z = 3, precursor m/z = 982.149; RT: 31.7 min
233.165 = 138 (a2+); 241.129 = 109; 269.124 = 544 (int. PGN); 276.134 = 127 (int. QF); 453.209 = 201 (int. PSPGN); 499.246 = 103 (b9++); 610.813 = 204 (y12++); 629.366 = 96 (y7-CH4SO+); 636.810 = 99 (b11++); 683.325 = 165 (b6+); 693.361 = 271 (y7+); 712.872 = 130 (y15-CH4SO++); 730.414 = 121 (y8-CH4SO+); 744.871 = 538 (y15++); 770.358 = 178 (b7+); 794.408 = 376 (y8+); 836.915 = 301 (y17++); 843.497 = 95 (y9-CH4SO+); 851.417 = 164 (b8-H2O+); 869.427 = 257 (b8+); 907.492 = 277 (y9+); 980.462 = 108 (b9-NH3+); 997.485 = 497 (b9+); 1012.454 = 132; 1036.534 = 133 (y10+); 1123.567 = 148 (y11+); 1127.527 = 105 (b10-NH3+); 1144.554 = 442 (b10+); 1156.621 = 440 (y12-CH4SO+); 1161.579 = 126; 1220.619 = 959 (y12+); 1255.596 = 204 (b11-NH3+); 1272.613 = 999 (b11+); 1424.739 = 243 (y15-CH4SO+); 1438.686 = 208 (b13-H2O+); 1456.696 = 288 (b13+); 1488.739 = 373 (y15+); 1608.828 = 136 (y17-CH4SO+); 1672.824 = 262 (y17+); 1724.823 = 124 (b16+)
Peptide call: FLNNGHSVQFQPSPGNPSELTGGM(ox)LTAK 0.90
PTMs: oxidation on M24 | Elemental formula: C128H198N36O42S | Calculated mass: 2943.4185 Da

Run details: Sample: Pocillopora acuta. The protein sample was treated with trypsin for digestion. Spectra were acquired by HCD fragmentation; the instrument was Q Exactive HF.